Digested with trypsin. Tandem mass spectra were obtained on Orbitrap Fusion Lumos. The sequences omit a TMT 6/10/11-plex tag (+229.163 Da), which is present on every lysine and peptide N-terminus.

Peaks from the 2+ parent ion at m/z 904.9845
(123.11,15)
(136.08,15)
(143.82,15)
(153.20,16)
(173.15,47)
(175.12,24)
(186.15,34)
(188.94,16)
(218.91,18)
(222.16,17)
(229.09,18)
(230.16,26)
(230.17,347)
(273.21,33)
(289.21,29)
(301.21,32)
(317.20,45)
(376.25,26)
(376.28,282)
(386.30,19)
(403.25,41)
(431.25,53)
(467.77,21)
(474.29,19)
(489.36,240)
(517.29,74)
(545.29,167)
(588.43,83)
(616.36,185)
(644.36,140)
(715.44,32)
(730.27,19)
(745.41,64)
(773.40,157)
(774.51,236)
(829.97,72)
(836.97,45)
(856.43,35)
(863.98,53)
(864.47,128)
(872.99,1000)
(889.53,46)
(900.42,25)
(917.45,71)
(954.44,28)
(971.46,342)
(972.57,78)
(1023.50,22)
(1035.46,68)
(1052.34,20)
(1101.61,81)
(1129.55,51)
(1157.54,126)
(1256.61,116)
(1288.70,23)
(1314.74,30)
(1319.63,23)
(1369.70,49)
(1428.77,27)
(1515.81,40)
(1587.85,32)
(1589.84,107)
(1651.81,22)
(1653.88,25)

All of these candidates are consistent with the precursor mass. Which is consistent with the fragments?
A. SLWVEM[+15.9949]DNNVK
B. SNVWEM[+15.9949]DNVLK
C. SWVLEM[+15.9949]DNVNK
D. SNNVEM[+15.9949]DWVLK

Candidate D. Match counts for b and y ions: 4 for A, 5 for B, 4 for C and 11 for D.

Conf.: 99%
Assigned peaks: y1+ 376.28, y2+ 489.36, y3+ 588.43, y4+ 774.51, y5+ 889.53, b1+ 317.20, b2+ 431.25, b3+ 545.29, b4+ 644.36, b5+ 773.40, b7+ 1035.46, y6-CH4SO+ 972.57, y7-CH4SO+ 1101.61, y10-CH4SO+ 1428.77, b6-CH4SO+ 856.43, b7-CH4SO+ 971.46, b8-CH4SO+ 1157.54, b9-CH4SO+ 1256.61, b10-CH4SO+ 1369.70, a1+ 289.21, a2+ 403.25, a3+ 517.29, a4+ 616.36, a5+ 745.41, parent-CH4SO++ 872.99, whole tag 230.17